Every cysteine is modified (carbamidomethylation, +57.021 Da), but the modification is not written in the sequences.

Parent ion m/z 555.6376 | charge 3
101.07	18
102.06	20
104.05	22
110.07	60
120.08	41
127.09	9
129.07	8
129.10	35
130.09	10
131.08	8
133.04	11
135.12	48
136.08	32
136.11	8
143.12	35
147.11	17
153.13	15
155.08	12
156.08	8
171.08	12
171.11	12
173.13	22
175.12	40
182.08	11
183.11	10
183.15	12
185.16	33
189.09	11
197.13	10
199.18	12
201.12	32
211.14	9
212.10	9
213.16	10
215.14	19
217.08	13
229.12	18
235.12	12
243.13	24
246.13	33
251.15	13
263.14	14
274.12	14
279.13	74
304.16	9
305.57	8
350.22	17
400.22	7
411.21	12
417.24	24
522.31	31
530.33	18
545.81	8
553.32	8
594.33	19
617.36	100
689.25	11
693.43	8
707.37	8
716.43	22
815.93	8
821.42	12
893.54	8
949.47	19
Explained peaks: 175.12 (y1); 304.16 (y2); 417.24 (y3); 530.33 (y4); 617.36 (y5); 716.43 (y6); 213.16 (b2); 350.22 (b3); 707.37 (b6); 821.42 (b7); 411.21 (b7^2); 949.47 (b8); 400.22 (y3-17); 185.16 (a2); 101.07 (Imm-Q); 102.06 (Imm-E); 110.07 (Imm-H)
Top hit: VLHLEDNQVSIIER
Probability: 0.99
Next best: none close
Mods: none
Molecular formula: C72H121N21O24
Theoretical neutral mass: 1663.8893 Da
Mass error: +1.0 ppm
Matched intensity: 34%
Backbone bonds with an ion: 10 of 13
Source protein: Slit homolog 3 protein (Slit3, Q9WVB4)
Protein's organism: Mus musculus
Observed mass: 1663.891 Da

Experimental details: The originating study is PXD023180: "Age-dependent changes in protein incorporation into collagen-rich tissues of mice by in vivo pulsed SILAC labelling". In terms of species, the sample is from Mus musculus. Sample conditions: treatment: pulsed SILAC heavy lysine diet. Digestion: trypsin. Fragmentation was done with HCD.